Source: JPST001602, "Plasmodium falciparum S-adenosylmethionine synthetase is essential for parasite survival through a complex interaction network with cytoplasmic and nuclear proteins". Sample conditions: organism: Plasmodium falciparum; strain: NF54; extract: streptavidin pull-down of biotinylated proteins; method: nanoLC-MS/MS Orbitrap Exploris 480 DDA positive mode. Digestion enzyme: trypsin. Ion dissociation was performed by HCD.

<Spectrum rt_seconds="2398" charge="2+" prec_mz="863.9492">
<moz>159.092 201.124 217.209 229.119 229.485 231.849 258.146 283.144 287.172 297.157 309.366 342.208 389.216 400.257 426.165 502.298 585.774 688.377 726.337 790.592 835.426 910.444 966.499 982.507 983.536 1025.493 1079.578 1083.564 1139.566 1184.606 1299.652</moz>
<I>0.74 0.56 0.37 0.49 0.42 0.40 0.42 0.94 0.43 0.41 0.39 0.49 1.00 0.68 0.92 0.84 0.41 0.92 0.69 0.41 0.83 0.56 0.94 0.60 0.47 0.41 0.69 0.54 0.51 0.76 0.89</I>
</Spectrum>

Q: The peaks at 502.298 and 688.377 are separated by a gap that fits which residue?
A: The spacing of 186.079 matches tryptophan (W), whose residue mass is 186.079.

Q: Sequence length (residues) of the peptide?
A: 15 residues long.

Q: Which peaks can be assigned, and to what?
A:
ion	m/z
imm W	159.092
b3	258.146
b4-H2O	297.157
y3	389.216
y4	502.298
y5	688.377
y7	982.507
y8	1083.564
y9	1184.606
y10	1299.652

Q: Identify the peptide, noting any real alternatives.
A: IGSGLDTTFFWINQK, probability 99%

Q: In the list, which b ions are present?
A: b3.

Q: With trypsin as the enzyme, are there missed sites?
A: No, none.

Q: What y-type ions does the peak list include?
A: y3, y4, y5, y7, y8, y9 and y10.